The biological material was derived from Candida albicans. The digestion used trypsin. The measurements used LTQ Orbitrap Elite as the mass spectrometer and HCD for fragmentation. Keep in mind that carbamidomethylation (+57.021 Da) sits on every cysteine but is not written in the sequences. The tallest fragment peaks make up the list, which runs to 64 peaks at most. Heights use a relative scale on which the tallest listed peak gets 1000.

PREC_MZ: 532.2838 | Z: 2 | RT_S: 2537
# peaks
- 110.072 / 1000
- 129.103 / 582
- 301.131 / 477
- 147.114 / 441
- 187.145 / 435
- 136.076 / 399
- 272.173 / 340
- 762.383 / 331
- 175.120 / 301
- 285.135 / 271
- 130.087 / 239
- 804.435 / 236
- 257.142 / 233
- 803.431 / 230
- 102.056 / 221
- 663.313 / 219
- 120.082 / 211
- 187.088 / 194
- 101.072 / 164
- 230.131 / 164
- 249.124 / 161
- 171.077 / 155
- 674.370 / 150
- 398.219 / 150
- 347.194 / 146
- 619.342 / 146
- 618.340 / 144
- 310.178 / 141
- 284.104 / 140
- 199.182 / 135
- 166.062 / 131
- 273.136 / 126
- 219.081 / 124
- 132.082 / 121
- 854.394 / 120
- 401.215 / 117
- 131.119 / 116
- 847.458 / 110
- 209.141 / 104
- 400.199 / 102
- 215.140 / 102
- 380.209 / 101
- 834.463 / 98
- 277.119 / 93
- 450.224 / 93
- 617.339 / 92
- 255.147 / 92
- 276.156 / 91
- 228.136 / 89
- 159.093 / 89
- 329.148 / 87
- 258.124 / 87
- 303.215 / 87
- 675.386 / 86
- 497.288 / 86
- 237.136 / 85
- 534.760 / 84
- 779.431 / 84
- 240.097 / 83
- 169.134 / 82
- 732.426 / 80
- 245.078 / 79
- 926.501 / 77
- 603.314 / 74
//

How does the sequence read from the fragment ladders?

A precursor at m/z 532.2838 with charge 2+ means a neutral mass of 1062.553 Da.

The y-ion series, read from the C-terminus, with a start of 19.018 (water plus a proton):
y1 147.114: +128.096 = K
y2 310.178: +163.064 = Y
y ion 779.431: +469.253 = a stretch that the mass alone does not identify
y ion 926.501: +147.070 = F
Interval from the last y ion to the full peptide (MH+): 137.06 = H

The b ions, taken from the N-terminus, build up from a proton (1.007):
b2 285.135: +284.128 = a gap, perhaps F + H
b3 398.219: +113.084 = L/I
b4 497.288: +99.069 = V

Joining the ladders at b 497.288 and y 310.178: 257.10 = a gap, perhaps A + W, or C(+57.02) + P, or E + Q

Result: HFLV(257.10 Da)YK, incomplete where a mass is shown. Mass does not tell L from I, so L stands for either.

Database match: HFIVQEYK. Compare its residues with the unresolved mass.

257.10 = QE (calculated 257.101)
The whole peptide comes to 1062.550 Da, against 1062.553 measured.

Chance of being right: 99%
Marked peaks: y(1) at 147.114; y(2) at 310.178; y(6) at 779.431; y(7) at 926.501; b(2) at 285.135; b(3) at 398.219; b(4) at 497.288; y(1)-18 at 129.103; y(1)-17 at 130.087; b(3)-18 at 380.209; b(7)-18^2 at 450.224; a(2) at 257.142; imm Q at 101.072; imm E at 102.056; imm H at 110.072; imm F at 120.082; imm Y at 136.076
Probable second peptide in the scan: YHVFDEPR [z=2] - y(1) at 175.120; y(2) at 272.173; b(2) at 301.131; b(3) at 400.199; y(3) at 401.215; y(5) at 663.313; y(6) at 762.383